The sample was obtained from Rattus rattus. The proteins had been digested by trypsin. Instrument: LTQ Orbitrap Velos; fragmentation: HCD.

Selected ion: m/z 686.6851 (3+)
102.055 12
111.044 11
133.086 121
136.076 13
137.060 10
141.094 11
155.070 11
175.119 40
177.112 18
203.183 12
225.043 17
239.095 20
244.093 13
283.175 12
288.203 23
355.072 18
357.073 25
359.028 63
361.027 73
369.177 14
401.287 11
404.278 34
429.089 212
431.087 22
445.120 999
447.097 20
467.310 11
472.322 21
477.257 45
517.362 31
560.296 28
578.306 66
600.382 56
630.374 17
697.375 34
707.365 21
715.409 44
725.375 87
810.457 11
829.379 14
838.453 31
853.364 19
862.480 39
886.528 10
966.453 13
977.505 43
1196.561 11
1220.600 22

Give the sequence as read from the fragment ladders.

The neutral mass calculated from the precursor m/z 686.6851 and charge 3+ is 2057.033 Da.

y series read C-terminus first; origin at water plus a proton (19.018):
y1 175.119: +156.101 = R
y2 288.203: +113.084 = L/I
y3 401.287: +113.084 = L/I
y4 472.322: +71.035 = A
y5 600.382: +128.060 = Q
y6 715.409: +115.027 = D
y7 862.480: +147.071 = F
y8 977.505: +115.025 = D
y ion 1220.600: +243.095 = a gap consistent with D + Q, or E + N, or G + W
Gap from the last y ion to MH+: 837.44 = unidentified residues

b ladder from the N-terminus, baseline proton = 1.007:
b2 477.257: +476.250 = a gap consistent with D + G, after taking off the terminal +304.21
b3 578.306: +101.049 = T
b4 725.375: +147.069 = F
b5 838.453: +113.078 = L/I
b ion 1196.561: +358.108 = unidentified residues

Sequence with mass gaps: (476.250 Da)TFL(243.095 Da)DFDQALLR. Mass does not tell L from I, so L stands for either.

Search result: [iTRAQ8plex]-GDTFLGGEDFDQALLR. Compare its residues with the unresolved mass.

- [iTRAQ8plex]-GD: calculated 476.254, observed 476.250
- GGE: calculated 243.086, observed 243.095
The peptide's calculated mass is 2057.037 Da.

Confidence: very high
Peak annotations:
102.055,immonium E
175.119,y1+
244.093,internal-GGE
288.203,y2+
401.287,y3+
472.322,y4+
477.257,b2+
560.296,b3-H2O+
578.306,b3+
600.382,y5+
697.375,a4+
707.365,b4-H2O+
715.409,y6+
725.375,b4+
810.457,a5+
838.453,b5+
862.480,y7+
977.505,y8+
1196.561,b9+
1220.600,y11+